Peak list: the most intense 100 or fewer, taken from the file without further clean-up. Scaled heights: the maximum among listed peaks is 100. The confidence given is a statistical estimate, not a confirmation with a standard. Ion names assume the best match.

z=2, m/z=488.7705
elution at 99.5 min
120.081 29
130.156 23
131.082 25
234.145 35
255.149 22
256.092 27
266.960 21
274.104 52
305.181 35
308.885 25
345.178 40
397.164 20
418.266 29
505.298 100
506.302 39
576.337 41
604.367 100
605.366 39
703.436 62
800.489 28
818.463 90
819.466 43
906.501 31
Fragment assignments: 234.145 [y2]; 305.181 [y3]; 418.266 [y4]; 505.298 [y5]; 604.367 [y6]; 703.436 [y7]; 818.463 [y8]; 274.104 [b3]; 256.092 [b3-H2O]; 131.082 [a2]; 506.302 [y5 M+1]; 605.366 [y6 M+1]; 819.466 [y8 M+1]
Call: ASDVVSLASK - 99%
Modified residues: none
Elemental formula: C41H73N11O16
Calculated monoisotopic mass: 975.5237 Da
Share of listed intensity explained: 71%
Bond coverage: 7 of 9
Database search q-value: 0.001
Protein match: Dihydrolipoyllysine-residue acetyltransferase component of pyruvate dehydrogenase complex, mitochondrial (Dlat, P08461)
Protein's organism: Rattus norvegicus
Specificity: one end was not made by the enzyme
Order not fixed by the main ion series: A1-S2, S9-K10

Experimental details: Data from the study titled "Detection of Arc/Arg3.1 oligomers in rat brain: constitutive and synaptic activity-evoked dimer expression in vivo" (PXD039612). Organism of origin: Rattus norvegicus. Proteolysis was carried out with trypsin. Spectra were recorded on Orbitrap Exploris 480 using HCD fragmentation.